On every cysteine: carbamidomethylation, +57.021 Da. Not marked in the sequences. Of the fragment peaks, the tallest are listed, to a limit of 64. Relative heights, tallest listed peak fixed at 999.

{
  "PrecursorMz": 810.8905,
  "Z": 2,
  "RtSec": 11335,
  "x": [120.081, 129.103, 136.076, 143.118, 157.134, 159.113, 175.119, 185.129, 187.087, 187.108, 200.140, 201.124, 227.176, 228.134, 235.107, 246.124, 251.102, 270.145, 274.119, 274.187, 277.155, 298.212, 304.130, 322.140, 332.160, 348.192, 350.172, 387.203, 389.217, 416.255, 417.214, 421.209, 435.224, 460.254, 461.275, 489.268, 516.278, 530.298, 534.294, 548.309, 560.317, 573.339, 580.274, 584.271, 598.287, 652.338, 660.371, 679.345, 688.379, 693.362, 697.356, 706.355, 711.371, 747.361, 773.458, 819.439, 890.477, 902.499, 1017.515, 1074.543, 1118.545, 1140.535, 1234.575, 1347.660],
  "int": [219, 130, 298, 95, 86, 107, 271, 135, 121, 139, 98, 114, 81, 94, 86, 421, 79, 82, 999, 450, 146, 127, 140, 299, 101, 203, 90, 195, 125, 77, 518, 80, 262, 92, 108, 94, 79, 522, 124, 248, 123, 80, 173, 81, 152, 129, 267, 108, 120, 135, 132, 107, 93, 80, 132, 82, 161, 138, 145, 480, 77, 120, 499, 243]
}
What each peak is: 175.119: y1+ +R, 274.187: y2+ +V, 389.217: y3+ +D, 460.254: y4+ +A, 573.339: y5+ +L, 660.371: y6+ +S, 773.458: y7+ +L, 902.499: y8+ +E, 1017.515: y9+ +D, 1074.543: y10+ +G, 1234.575: y11+ +C, 1347.660: y12+ +L, 274.119: b2+ +SW, 387.203: b3+ +L, 246.124: a2+
Proposed peptides:
* SWLCGDELSLADVR [99%]
Modified residues: only the fixed ones
Elemental formula: C69H109N19O24S
Error: +3.1 ppm
Intensity explained: 39%
Backbone bonds with an ion: 12 of 13
Residues whose order the peaks leave open: S1-W2

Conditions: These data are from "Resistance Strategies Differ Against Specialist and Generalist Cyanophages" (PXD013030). Sample conditions: organism: Synechococcus; treatment: cyanophage infection. Peptides were produced with trypsin as the protease. Fragmentation was carried out by HCD, with Q Exactive as the instrument.